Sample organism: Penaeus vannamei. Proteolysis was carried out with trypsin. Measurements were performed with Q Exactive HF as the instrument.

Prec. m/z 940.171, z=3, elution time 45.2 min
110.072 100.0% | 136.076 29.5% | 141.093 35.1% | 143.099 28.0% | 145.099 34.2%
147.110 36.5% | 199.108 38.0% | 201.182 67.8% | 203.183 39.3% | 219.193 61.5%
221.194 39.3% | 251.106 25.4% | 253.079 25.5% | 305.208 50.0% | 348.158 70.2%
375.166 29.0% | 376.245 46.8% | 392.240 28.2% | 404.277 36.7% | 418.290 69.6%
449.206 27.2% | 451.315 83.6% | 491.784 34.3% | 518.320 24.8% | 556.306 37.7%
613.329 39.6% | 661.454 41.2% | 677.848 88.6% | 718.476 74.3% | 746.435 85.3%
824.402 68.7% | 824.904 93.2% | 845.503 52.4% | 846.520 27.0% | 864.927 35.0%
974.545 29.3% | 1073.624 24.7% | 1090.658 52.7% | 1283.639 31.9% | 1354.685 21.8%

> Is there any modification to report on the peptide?
Yes. Modification(s): an iTRAQ 8-plex tag on the N-terminus and an iTRAQ 8-plex tag on K20.

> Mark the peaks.
y1 at 451.315, y3 at 661.454, y4 at 718.476, y7 at 1090.658, b1 at 376.245, b3 at 518.320, b5 at 746.435, b6 at 845.503, b7++ at 491.784, b8++ at 556.306, b9++ at 613.329, b10 at 1354.685, b10++ at 677.848, b13++ at 864.927, y7-NH3 at 1073.624, internal-PYN at 375.166, imm. H at 110.072, imm. Y at 136.076

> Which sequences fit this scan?
(itraq8)-AAALDVHENEPYNPFQGPLK(itraq8) [99%]

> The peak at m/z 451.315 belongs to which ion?
You are looking at y1 at m/z 451.315, which corresponds to the last residue (K), charge 1+.

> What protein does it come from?
C-terminal-binding protein (CtBP, A0A1B2URG6), residues 308 to 327; it is shared, with other genes numbering 1.

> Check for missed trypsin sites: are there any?
It has none.

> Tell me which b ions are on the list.
b1, b3, b5, b6, b7, b8, b9, b10 and b13.